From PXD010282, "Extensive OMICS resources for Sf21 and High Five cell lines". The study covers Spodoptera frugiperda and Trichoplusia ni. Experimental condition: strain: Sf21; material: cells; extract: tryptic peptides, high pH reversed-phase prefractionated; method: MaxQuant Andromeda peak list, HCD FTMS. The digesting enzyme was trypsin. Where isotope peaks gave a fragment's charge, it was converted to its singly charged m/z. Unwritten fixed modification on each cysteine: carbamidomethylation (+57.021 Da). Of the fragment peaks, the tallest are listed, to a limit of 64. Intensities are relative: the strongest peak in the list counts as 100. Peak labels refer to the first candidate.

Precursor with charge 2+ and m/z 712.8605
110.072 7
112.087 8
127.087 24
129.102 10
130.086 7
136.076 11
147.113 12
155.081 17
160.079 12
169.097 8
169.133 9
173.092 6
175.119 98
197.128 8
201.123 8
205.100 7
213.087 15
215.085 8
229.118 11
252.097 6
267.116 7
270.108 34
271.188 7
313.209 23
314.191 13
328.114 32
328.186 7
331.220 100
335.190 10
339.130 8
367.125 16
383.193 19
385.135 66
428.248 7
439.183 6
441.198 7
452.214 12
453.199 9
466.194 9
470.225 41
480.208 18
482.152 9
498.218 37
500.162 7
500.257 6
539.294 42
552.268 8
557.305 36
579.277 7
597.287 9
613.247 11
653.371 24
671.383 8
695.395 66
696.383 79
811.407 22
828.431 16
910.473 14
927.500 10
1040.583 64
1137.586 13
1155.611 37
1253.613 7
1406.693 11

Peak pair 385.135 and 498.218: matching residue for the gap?
That is a gap of 113.083, so it matches leucine or isoleucine (L/I) (residue mass 113.084).

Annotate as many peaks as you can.
175.119 is y1 | 331.220 is y2 | 828.431 is y7 | 927.500 is y8 | 1040.583 is y9 | 1155.611 is y10 | 155.081 is b2 | 270.108 is b3 | 385.135 is b4 | 498.218 is b5 | 597.287 is b6 | 313.209 is y2-H2O | 314.191 is y2-NH3 | 500.257 is y4-NH3 | 695.395 is y6-H2O | 696.383 is y6-NH3 | 811.407 is y7-NH3 | 910.473 is y8-NH3 | 1253.613 is y11-NH3 | 252.097 is b3-H2O | 367.125 is b4-H2O | 480.208 is b5-H2O | 579.277 is b6-H2O | 127.087 is a2 | 470.225 is a5 | 169.133 is int PV-CO | 197.128 is int PV | 201.123 is int DL-CO | 213.087 is int PD | 229.118 is int DL | 328.114 is int PDD | 328.186 is int DLV | 383.193 is int DPVA | 441.198 is int PDDL | 539.294 is int PVADR | 112.087 is Imm-R-NH3

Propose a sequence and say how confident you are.
1. GPDDLVDPVADRR	0.99

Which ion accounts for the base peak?
m/z 331.220 is due to y2, that is, the last 2 residues (RR), charge 1+.

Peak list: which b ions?
b2, b3, b4, b5 and b6.

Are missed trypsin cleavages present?
1: after R12.